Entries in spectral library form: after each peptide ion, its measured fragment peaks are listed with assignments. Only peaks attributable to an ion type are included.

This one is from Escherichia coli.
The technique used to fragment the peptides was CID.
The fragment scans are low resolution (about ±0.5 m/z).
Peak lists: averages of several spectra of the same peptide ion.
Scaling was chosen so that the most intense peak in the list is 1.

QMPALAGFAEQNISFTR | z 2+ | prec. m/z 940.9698
340.20/0.03 [b3-NH3]
410.20/0.04 [b4-H2O]
411.20/0.09 [b4-NH3]
423.30/0.05 [y3]
510.20/0.20 [y4]
523.30/0.03 [b5-H2O]
524.20/0.10 [b5-NH3]
541.30/0.04 [b5]
595.30/0.05 [b6-NH3]
612.40/0.03 [b6]
623.40/0.04 [y5]
652.40/0.07 [b7-NH3]
727.40/0.05 [y13++]
737.40/0.10 [y6]
798.20/0.05 [b8-H2O]
799.40/0.07 [b8-NH3]
811.50/1.00 [y15++]
816.50/0.05 [b8]
865.50/0.19 [y7]
866.60/0.04 [y7 iso1]
870.50/0.03 [b9-NH3]
887.40/0.05 [b9]
888.50/0.03 [b9 iso1]
994.50/0.22 [y8]
995.40/0.06 [y8 iso1]
998.50/0.03 [b10-H2O]
1016.60/0.04 [b10]
1065.50/0.42 [y9]
1066.50/0.13 [y9 iso1]
1126.50/0.03 [b11-H2O]
1212.50/0.14 [y10]
1213.50/0.05 [y10 iso1]
1252.60/0.06 [y11-NH3]
1269.50/0.58 [y11]
1270.50/0.21 [y11 iso1]
1340.60/0.35 [y12]
1341.60/0.16 [y12 iso1]
1354.50/0.13 [b13-NH3]
1355.50/0.03 [b13-NH3 iso1]
1371.50/0.06 [b13]
1372.50/0.05 [b13 iso1]
1453.70/0.08 [y13]
1454.70/0.03 [y13 iso1]
1604.80/0.04 [y15-NH3]
1621.70/0.23 [y15]
1622.70/0.13 [y15 iso1]
1706.70/0.03 [b16]
Confidence: confident

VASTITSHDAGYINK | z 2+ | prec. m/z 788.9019
261.20/0.12 [y2]
374.30/0.13 [y3]
454.20/0.08 [b5-H2O]
537.10/0.13 [y4]
553.30/0.07 [y10++]
594.20/0.16 [y5]
602.20/0.06 [b12++]
609.90/0.10 [y11++]
660.40/0.25 [y12++ or b7]
665.20/0.47 [y6]
666.30/0.16 [y6 iso1]
694.90/0.13 [y13-H2O++]
704.00/0.74 [y13++]
739.20/0.15 [y14++]
769.30/0.06 [a8]
779.70/0.97 [prec-H2O++]
912.20/0.35 [b9]
913.30/0.18 [b9 iso1]
917.30/0.36 [y8]
918.30/0.16 [y8 iso1]
965.30/0.08 [b10-H2O]
983.30/0.18 [b10]
984.30/0.09 [b10 iso1]
1004.30/0.49 [y9]
1005.30/0.22 [y9 iso1]
1040.40/0.12 [b11]
1087.20/0.06 [y10-H2O]
1105.30/1.00 [y10]
1106.30/0.52 [y10 iso1]
1203.30/0.37 [b12]
1204.30/0.21 [b12 iso1]
1218.40/0.15 [y11]
1219.50/0.08 [y11 iso1]
1316.30/0.39 [b13]
1317.30/0.23 [b13 iso1]
1430.30/0.12 [b14]
1431.30/0.12 [b14 iso1]
Confidence: confident

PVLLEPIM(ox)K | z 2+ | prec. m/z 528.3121
169.10/0.16 [a2]
197.10/0.24 [b2]
310.30/0.22 [b3]
423.40/0.12 [b4]
424.40/0.03 [b4 iso1]
486.30/0.04 [y4-H2O]
504.30/0.36 [y4]
505.30/0.05 [y4 iso1]
552.30/0.17 [b5]
553.30/0.04 [b5 iso1]
615.30/0.19 [y5-H2O]
616.40/0.06 [y5-H2O iso1]
633.30/0.32 [y5]
634.40/0.09 [y5 iso1]
746.40/0.54 [y6]
747.40/0.18 [y6 iso1]
762.50/0.03 [b7]
859.50/1.00 [y7]
860.50/0.40 [y7 iso1]
909.50/0.05 [b8]
958.60/0.07 [y8]
959.60/0.04 [y8 iso1]
Confidence: confident